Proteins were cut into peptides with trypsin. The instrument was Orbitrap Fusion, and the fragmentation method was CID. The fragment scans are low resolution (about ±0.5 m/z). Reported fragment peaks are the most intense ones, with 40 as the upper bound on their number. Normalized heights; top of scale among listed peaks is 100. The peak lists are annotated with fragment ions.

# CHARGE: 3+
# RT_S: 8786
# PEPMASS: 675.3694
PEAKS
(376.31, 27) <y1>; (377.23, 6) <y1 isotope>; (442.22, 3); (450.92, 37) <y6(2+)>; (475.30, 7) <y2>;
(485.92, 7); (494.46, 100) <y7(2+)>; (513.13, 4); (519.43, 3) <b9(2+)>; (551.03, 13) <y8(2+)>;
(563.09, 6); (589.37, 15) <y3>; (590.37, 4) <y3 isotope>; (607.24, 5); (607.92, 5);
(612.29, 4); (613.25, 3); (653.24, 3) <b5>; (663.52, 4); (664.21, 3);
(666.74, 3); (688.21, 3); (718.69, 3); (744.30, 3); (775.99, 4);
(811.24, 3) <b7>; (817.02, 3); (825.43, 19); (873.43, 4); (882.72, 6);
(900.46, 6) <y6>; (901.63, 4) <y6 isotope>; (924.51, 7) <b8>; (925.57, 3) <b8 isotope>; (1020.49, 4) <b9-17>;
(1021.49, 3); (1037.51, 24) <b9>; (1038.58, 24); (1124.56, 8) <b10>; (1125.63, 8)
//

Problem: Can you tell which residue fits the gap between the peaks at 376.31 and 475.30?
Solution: Gap: 98.99 | Match: valine (V) | Residue mass: 99.07

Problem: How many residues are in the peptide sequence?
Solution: It contains 16 residues.

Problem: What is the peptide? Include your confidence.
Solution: NFLDYSALLSPDVNVK[TMT6plex] [99%]

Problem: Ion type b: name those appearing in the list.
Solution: b5, b7, b8, b9 and b10.

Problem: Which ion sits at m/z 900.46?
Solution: The peak at m/z 900.46 belongs to y6, i.e. the last 6 residues (PDVNVK), charge 1+.